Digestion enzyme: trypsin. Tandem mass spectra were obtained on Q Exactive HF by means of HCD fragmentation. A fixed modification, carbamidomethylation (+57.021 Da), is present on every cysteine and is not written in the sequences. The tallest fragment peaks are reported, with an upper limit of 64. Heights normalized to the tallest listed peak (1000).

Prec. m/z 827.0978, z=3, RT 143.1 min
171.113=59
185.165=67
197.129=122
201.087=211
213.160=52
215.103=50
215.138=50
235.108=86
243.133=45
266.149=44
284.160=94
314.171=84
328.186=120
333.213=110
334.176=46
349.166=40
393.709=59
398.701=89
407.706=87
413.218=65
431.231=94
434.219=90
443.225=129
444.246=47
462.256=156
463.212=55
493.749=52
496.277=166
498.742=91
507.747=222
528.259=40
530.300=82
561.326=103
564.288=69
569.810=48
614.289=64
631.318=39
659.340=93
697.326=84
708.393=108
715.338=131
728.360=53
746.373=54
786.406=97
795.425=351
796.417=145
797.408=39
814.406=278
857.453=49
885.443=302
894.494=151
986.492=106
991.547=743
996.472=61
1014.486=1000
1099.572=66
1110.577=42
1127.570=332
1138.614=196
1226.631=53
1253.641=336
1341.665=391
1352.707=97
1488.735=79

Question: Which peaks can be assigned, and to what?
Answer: 333.213: y3 | 462.256: y4 | 561.326: y5 | 708.393: y6 | 795.425: y7 | 894.494: y8 | 991.547: y9 | 496.277: y9^2+ | 1138.614: y10 | 569.810: y10^2+ | 1253.641: y11 | 1352.707: y12 | 201.087: b2 | 614.289: b5 | 715.338: b6 | 814.406: b7 | 407.706: b7^2+ | 885.443: b8 | 443.225: b8^2+ | 1014.486: b9 | 507.747: b9^2+ | 1127.570: b10 | 564.288: b10^2+ | 1226.631: b11 | 1341.665: b12 | 1488.735: b13 | 444.246: y4-H2O | 235.108: b4-NH3^2+ | 697.326: b6-H2O | 349.166: b6-H2O^2+ | 398.701: b7-H2O^2+ | 434.219: b8-H2O^2+ | 996.472: b9-H2O | 498.742: b9-H2O^2+ | 786.406: a7 | 857.453: a8 | 986.492: a9 | 1099.572: a10 | 171.113: int VA | 185.165: int LV-CO | 197.129: int PV | 213.160: int LV | 215.103: int VD | 215.138: int EL-CO | 243.133: int EL | 266.149: int PVS-H2O | 284.160: int PVS | 314.171: int AEL | 328.186: int LVD | 334.176: int VSF | 431.231: int FPVS | 530.300: int PVSFV | 659.340: int PVSFVE

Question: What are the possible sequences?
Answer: {"EAREQTVAELVDFPVSFVESVK": "near certain, 99%"}

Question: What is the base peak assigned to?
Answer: m/z 1014.486 = b9; the first 9 residues (EAREQTVAE), charge 1+.

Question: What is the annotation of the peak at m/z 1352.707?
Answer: The peak at m/z 1352.707 comes from y12, that is, the last 12 residues (VDFPVSFVESVK), charge 1+.